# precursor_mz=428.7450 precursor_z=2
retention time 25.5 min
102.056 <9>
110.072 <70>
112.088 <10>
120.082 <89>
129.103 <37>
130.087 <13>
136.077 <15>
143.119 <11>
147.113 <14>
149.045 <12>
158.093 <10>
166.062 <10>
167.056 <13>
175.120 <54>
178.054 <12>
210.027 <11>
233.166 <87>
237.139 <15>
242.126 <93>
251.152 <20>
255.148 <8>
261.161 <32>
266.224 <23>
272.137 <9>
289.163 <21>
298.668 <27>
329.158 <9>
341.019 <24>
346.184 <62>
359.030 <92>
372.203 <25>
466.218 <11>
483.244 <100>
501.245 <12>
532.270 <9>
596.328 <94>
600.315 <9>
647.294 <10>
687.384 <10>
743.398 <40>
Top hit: IFLHGNR (50%); alternatively LFLHGNR (50%)
The sequence fits with Ile and with Leu.
Marked peaks (top candidate):
102.056 <9> [unknown]
110.072 <70> [immonium H]
112.088 <10> [immonium R-NH3]
120.082 <89> [immonium F]
129.103 <37> [unknown]
130.087 <13> [unknown]
136.077 <15> [unknown]
143.119 <11> [unknown]
147.113 <14> [unknown]
149.045 <12> [unknown]
158.093 <10> [y1-NH3]
166.062 <10> [unknown]
167.056 <13> [unknown]
175.120 <54> [y1]
178.054 <12> [unknown]
210.027 <11> [unknown]
233.166 <87> [a2]
237.139 <15> [unknown]
242.126 <93> [y4^2+]
251.152 <20> [int(LH)]
255.148 <8> [unknown]
261.161 <32> [b2]
266.224 <23> [unknown]
272.137 <9> [y2-NH3]
289.163 <21> [y2]
298.668 <27> [y5^2+]
329.158 <9> [y3-NH3]
341.019 <24> [unknown]
346.184 <62> [y3]
359.030 <92> [unknown]
372.203 <25> [y6^2+]
466.218 <11> [y4-NH3]
483.244 <100> [y4]
501.245 <12> [unknown]
532.270 <9> [unknown]
596.328 <94> [y5]
600.315 <9> [unknown]
647.294 <10> [unknown]
687.384 <10> [unknown]
743.398 <40> [y6]

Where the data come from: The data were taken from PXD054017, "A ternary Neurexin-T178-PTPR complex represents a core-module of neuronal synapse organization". Organisms in this study: Mus musculus and Rattus norvegicus. The proteins were cleaved with trypsin. The peptide ions were fragmented by HCD.